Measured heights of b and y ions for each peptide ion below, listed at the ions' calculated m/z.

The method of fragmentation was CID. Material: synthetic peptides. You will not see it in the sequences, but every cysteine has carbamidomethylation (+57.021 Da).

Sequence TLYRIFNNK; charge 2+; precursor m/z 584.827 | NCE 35
215.139 <196> "b2",
261.156 <261> "y2",
318.179 <1> "y5 2+",
324.197 <50> "b5 2+",
375.199 <357> "y3",
378.202 <33> "b3",
396.230 <26> "y6 2+",
477.761 <596> "y7 2+",
511.775 <77> "b8 2+",
522.267 <359> "y4",
534.303 <789> "b4",
635.351 <206> "y5",
647.388 <483> "b5",
791.452 <202> "y6",
794.456 <999> "b6",
908.499 <866> "b7",
954.516 <706> "y7",
1022.542 <576> "b8",
1067.600 <12> "y8"

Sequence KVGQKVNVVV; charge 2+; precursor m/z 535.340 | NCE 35
217.155 <102> "y2",
228.171 <72> "b2",
271.176 <3> "b5 2+",
285.192 <30> "b3",
316.223 <12> "y3",
320.711 <4> "b6 2+",
329.218 <7> "y6 2+",
377.732 <31> "b7 2+",
393.248 <3> "y7 2+",
413.251 <231> "b4",
421.758 <15> "y8 2+",
427.266 <213> "b8 2+",
430.266 <19> "y4",
471.293 <18> "y9 2+",
476.801 <999> "b9 2+",
529.334 <3> "y5",
541.346 <62> "b5",
640.414 <109> "b6",
657.429 <42> "y6",
754.457 <61> "b7",
785.488 <12> "y7",
842.509 <251> "y8",
853.525 <223> "b8",
941.578 <201> "y9",
952.594 <38> "b9"

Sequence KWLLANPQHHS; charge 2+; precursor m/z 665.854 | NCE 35
243.109 <33> "y2",
303.143 <3> "y5 2+",
315.182 <9> "b2",
360.165 <9> "y6 2+",
380.168 <28> "y3",
412.245 <12> "b7 2+",
428.266 <19> "b3",
452.225 <17> "y8 2+",
476.274 <40> "b8 2+",
508.226 <26> "y4",
508.767 <15> "y9 2+",
541.350 <96> "b4",
544.804 <31> "b9 2+",
601.807 <172> "y10 2+",
605.279 <183> "y5",
613.333 <999> "b10 2+",
719.322 <30> "y6",
726.430 <20> "b6",
790.359 <37> "y7",
823.482 <15> "b7",
903.443 <35> "y8",
951.541 <32> "b8",
1016.527 <48> "y9",
1088.600 <75> "b9",
1202.607 <94> "y10",
1225.659 <3> "b10"

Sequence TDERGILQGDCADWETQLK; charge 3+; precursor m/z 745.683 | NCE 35
217.082 <17> "b2",
245.155 <128> "y4 2+",
260.197 <135> "y2",
280.127 <66> "b5 2+",
346.124 <58> "b3",
388.255 <111> "y3",
393.211 <183> "b7 2+",
457.241 <177> "b8 2+",
460.230 <85> "y7 2+",
489.303 <768> "y4",
502.226 <211> "b4",
543.265 <222> "b10 2+",
559.247 <199> "b5",
575.763 <263> "y9 2+",
618.346 <709> "y5",
633.277 <139> "y10 2+",
658.799 <524> "b12 2+",
672.331 <825> "b6",
716.312 <783> "b13 2+",
725.817 <784> "y12 2+",
782.359 <641> "y13 2+",
785.415 <464> "b7",
804.425 <798> "y6",
809.352 <279> "b14 2+",
867.412 <14> "y15 2+",
873.873 <394> "b15 2+",
913.474 <504> "b8",
919.452 <999> "y7",
924.397 <278> "b16 2+",
945.462 <360> "y16 2+",
970.495 <416> "b9",
988.426 <440> "b17 2+",
990.489 <702> "y8",
1044.968 <818> "b18 2+",
1067.497 <117> "y18 2+",
1085.522 <316> "b10",
1150.520 <182> "y9",
1245.553 <76> "b11",
1265.547 <96> "y10",
1316.590 <69> "b12",
1322.568 <328> "y11",
1431.617 <45> "b13",
1450.627 <23> "y12"

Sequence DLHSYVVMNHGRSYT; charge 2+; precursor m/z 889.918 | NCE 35
283.129 <2> "y2",
366.177 <190> "b3",
370.161 <14> "y3",
453.209 <124> "b4",
473.229 <1> "b8 2+",
483.217 <16> "y8 2+",
526.262 <70> "y4",
530.250 <6> "b9 2+",
582.285 <38> "y10 2+",
583.283 <341> "y5",
616.273 <170> "b5",
627.290 <8> "b11 2+",
663.817 <19> "y11 2+",
705.341 <444> "b12 2+",
707.333 <168> "y12 2+",
715.341 <446> "b6",
720.342 <321> "y6",
748.857 <199> "b13 2+",
775.862 <888> "y13 2+",
814.409 <476> "b7",
830.388 <999> "b14 2+",
832.404 <796> "y14 2+",
834.385 <479> "y7",
945.450 <190> "b8",
965.426 <619> "y8",
1059.493 <131> "b9",
1064.494 <742> "y9",
1163.563 <477> "y10",
1196.552 <203> "b10",
1253.573 <58> "b11",
1326.626 <263> "y11",
1409.674 <4> "b12",
1413.658 <375> "y12",
1496.706 <1> "b13",
1550.717 <9> "y13"